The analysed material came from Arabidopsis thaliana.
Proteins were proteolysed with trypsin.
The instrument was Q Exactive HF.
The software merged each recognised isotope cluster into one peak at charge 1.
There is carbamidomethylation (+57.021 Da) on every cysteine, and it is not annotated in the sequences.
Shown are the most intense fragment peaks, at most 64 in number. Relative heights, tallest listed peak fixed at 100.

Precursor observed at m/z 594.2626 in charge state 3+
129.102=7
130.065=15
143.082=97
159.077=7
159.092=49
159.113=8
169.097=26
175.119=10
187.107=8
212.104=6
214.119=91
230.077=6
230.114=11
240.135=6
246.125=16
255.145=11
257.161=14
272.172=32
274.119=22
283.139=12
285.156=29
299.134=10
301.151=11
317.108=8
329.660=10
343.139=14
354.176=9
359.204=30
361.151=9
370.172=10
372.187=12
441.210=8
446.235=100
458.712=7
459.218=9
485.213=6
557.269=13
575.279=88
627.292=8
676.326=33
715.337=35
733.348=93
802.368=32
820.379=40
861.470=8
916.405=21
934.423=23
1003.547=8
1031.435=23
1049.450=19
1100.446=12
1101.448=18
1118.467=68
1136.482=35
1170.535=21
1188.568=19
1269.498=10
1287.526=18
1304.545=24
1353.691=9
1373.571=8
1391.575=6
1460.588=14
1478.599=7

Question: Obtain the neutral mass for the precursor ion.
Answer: 1779.766 Da, i.e. (m/z − 1.00728) × 3.

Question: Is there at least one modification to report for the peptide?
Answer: None to report.

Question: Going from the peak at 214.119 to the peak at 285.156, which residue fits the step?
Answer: The spacing of 71.037 matches alanine (A), whose residue mass is 71.037.

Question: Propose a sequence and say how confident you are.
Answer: AAAASSWSDNSGTESSPR [confident, 99%]

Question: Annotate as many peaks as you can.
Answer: y_1 175.12, y_2 272.17, y_3 359.20, y_4 446.24, y_5 575.28, y_6 676.33, y_7 733.35, y_8 820.38, y_9 934.42, y_10 1049.45, y_11 1136.48, b_2 143.08, b_3 214.12, b_4 285.16, b_5 372.19, b_6 459.22, y_2-NH3 255.15, y_5-H2O 557.27, y_6-H2O²⁺ 329.66, y_7-H2O 715.34, y_8-H2O 802.37, y_9-H2O 916.41, y_9-H2O²⁺ 458.71, y_10-H2O 1031.44, y_11-H2O 1118.47, y_12-H2O 1304.55, y_13-H2O 1391.58, b_5-H2O 354.18, b_6-H2O 441.21, b_7-H2O 627.29, a_4 257.16, internal AS 159.08, internal AAS-H2O 212.10, internal DN 230.08, internal AAS 230.11, internal SW-CO 246.13, internal SW 274.12, internal AAAS 301.15, internal SDN 317.11, internal SSW-H2O 343.14, internal SSW 361.15, immonium W 159.09

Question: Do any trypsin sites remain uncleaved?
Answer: Zero.

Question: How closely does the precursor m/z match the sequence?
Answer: That is an error of 0.0 ppm, since the calculated m/z is 594.2626.

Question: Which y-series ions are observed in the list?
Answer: y1, y2, y3, y4, y5, y6, y7, y8, y9, y10 and y11.

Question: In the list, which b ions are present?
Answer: b2, b3, b4, b5 and b6.